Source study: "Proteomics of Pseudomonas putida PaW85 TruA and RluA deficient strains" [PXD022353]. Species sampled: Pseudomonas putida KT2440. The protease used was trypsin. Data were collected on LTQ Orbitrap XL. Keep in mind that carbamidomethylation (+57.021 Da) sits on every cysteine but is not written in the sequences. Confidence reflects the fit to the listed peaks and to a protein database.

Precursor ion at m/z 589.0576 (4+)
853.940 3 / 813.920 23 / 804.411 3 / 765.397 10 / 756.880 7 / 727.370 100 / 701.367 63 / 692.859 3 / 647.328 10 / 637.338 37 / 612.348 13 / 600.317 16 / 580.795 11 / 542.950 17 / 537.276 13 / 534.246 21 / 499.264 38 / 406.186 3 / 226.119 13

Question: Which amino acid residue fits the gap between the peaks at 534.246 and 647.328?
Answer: A gap of 113.082 fits leucine or isoleucine (L/I), residue mass 113.084.

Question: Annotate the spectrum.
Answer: internal PQ = 226.119, y3 = 406.186, b4 = 499.264, y4 = 534.246, y13+++ = 542.950, y9++ = 580.795, b5 = 612.348, y10++ = 637.338, y5 = 647.328, y11-NH3++ = 692.859, y11++ = 701.367, b6 = 727.370, y12-NH3++ = 756.880, y12++ = 765.397, b13++ = 804.411, y13++ = 813.920, b14++ = 853.940

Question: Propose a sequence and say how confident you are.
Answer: NRIDIDPQQLEREVIQACR, probability 99%

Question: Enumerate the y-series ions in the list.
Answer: y3, y4, y5, y9, y10, y11, y12 and y13.